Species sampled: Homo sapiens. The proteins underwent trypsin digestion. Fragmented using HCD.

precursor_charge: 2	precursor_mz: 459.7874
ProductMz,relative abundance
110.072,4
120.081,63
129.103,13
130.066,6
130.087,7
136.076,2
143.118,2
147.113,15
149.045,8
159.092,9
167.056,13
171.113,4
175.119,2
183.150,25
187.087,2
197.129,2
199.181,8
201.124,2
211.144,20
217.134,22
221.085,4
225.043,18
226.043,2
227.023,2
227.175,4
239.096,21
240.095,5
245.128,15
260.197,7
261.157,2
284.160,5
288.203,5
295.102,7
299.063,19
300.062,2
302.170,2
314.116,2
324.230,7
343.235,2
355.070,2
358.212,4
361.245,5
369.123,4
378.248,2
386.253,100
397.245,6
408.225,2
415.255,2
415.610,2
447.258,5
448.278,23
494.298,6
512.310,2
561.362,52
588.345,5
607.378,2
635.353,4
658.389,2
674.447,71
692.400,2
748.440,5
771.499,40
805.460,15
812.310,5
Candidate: FPLISTLK
Est. probability: 99%
Alternative assignments: -
Mods: none | Calculated monoisotopic mass: 917.5586 Da | Precursor error: +1.8 ppm | Explained intensity: 71% | Order not fixed by the main ion series: none
Fragment ions: {"F immonium": 120.081, "y1-H2O": 129.103, "y1-NH3": 130.087, "y1": 147.113, "int. PL-CO": 183.150, "int. LI-CO": 199.181, "int. IS": 201.124, "int. PL": 211.144, "a2": 217.134, "int. LI": 227.175, "b2": 245.128, "y2": 260.197, "int. IST-H2O": 284.160, "int. IST": 302.170, "int. PLI": 324.230, "y3-H2O": 343.235, "b3": 358.212, "y3": 361.245, "y7++": 386.253, "int. LIST": 415.255, "y4": 448.278, "int. PLIST": 512.310, "y5": 561.362, "y6": 674.447, "y7": 771.499}